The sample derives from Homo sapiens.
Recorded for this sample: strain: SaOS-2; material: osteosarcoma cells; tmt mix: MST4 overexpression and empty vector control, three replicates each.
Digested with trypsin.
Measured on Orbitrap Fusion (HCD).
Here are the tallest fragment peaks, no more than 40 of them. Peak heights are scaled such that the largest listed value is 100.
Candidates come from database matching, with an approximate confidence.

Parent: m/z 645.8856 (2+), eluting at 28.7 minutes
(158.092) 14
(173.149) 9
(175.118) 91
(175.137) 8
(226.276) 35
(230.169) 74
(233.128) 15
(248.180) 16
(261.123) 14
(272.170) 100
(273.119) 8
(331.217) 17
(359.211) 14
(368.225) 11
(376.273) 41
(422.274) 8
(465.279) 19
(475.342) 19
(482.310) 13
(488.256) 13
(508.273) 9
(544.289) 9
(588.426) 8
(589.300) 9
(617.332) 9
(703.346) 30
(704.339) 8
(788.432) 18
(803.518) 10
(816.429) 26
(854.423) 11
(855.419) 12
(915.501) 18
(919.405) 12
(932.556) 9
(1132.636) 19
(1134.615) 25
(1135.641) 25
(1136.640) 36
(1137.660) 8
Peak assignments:
376.273: y1
475.342: y2
588.426: y3
803.518: y5
932.556: y6
359.211: b1
488.256: b2
589.300: b3
703.346: b4
816.429: b5
915.501: b6
331.217: a1
788.432: a5
230.169: cleaved tag
Possible identities:
* [TMT6plex]-EETNIVK[TMT6plex] (99%)
Modifications: a TMT 6/10/11-plex tag on the N-terminus and a TMT 6/10/11-plex tag on K7
Error: -2.3 ppm
Explained intensity: 36%
Bonds covered: 6 of 6
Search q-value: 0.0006
Organism: Homo sapiens
Observed mass: 1289.757 Da
Residues whose order the peaks leave open: none